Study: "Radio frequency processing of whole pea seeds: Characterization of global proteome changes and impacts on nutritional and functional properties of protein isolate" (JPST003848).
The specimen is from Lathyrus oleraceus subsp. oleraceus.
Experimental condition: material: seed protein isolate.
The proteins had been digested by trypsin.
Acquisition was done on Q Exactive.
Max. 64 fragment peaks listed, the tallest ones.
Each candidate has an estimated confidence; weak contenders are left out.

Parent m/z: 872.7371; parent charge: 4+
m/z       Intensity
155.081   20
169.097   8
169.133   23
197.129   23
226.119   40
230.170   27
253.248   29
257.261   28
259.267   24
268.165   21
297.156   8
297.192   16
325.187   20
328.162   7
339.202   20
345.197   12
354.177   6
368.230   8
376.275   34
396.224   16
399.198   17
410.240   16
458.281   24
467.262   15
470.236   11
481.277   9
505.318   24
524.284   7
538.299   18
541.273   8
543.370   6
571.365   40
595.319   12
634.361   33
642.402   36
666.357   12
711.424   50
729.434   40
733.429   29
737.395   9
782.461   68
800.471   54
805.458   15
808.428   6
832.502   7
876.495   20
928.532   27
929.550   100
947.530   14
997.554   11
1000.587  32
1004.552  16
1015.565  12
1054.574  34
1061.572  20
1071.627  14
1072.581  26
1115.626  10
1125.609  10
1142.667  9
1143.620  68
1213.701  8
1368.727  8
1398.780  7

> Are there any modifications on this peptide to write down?
Yes. Mods: a TMT 6/10/11-plex tag on the N-terminus and a TMT 6/10/11-plex tag on K36.

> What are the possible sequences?
[TMT6plex]-DLIASAAGSGAPGAVAAAPVAAAGGAAAAAPVVEEK[TMT6plex], probability 99%

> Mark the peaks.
[(155.081, "int PG"), (169.097, "int AP"), (169.133, "int PV-CO"), (197.129, "int PV"), (226.119, "int GAP"), (230.170, "intact tag"), (268.165, "int APV"), (297.156, "int APGA"), (325.187, "int PGAV"), (339.202, "int AAPV"), (345.197, "b1"), (376.275, "y1"), (396.224, "int PGAVA"), (410.240, "int PVAAA"), (458.281, "b2"), (467.262, "int PGAVAA"), (505.318, "y2"), (543.370, "a3"), (571.365, "b3"), (634.361, "y3"), (642.402, "b4"), (711.424, "b5-H2O"), (729.434, "b5"), (733.429, "y4"), (782.461, "b6-H2O"), (800.471, "b6"), (832.502, "y5"), (928.532, "b8"), (929.550, "y6"), (997.554, "b9-H2O"), (1000.587, "y7"), (1015.565, "b9"), (1054.574, "b10-H2O"), (1071.627, "y8"), (1072.581, "b10"), (1115.626, "y24-H2O^2+"), (1125.609, "b11-H2O"), (1142.667, "y9"), (1143.620, "b11"), (1213.701, "y10"), (1368.727, "b14"), (1398.780, "y13")]

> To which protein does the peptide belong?
Retrovirus-related Pol polyprotein from transposon TNT 1-94-like beta-barrel domain-containing protein (KIW84_061911, A0A9D4W3S3, Pisum sativum), residues 281 to 316 (shared; other genes: 1).

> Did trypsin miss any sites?
Count: 0.